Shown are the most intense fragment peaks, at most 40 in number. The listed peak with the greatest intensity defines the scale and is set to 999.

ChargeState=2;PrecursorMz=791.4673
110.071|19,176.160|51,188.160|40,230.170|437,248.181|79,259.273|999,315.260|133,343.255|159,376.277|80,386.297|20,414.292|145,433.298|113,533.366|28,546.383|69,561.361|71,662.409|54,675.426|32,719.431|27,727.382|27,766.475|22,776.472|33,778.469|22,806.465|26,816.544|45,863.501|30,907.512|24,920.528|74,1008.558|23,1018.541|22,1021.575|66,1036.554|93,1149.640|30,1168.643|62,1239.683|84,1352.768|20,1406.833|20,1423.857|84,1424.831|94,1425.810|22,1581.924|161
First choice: [+229.1629]-IAFTGSTEIGK[+229.1629] - near certain
Elemental formula: C66[13C]8H122N14[15N]2O21
Share of listed intensity explained: 58%
Cleavages seen: 10 of 10
Source protein: Putative aldehyde dehydrogenase DhaS (dhaS, O34660)
Residues: 240-250
Observed mass: 1580.920 Da
Assignments:
110.071|19 [?],176.160|51 [?],188.160|40 [?],230.170|437 [whole tag],248.181|79 [?],259.273|999 [?],315.260|133 [a1],343.255|159 [b1],376.277|80 [y1],386.297|20 [a2],414.292|145 [b2],433.298|113 [y2],533.366|28 [a3],546.383|69 [y3],561.361|71 [b3],662.409|54 [b4],675.426|32 [y4],719.431|27 [b5],727.382|27 [?],766.475|22 [?],776.472|33 [y5],778.469|22 [a6],806.465|26 [b6],816.544|45 [?],863.501|30 [y6],907.512|24 [b7],920.528|74 [y7],1008.558|23 [a8],1018.541|22 [b8-H2O],1021.575|66 [y8],1036.554|93 [b8],1149.640|30 [b9],1168.643|62 [y9],1239.683|84 [y10],1352.768|20 [?],1406.833|20 [?],1423.857|84 [?],1424.831|94 [?],1425.810|22 [?],1581.924|161 [prec]

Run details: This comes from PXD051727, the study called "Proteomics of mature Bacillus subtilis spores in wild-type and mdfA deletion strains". Sample from Bacillus subtilis PY79. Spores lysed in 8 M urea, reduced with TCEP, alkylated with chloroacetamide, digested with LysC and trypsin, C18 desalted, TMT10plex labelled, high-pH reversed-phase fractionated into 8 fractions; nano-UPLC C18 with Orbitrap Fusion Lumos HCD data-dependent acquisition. Experimental condition: strain: PY79; material: mature spores; extract: high pH reversed-phase peptide fraction; fraction: 6. Peptides were generated by digestion with trypsin.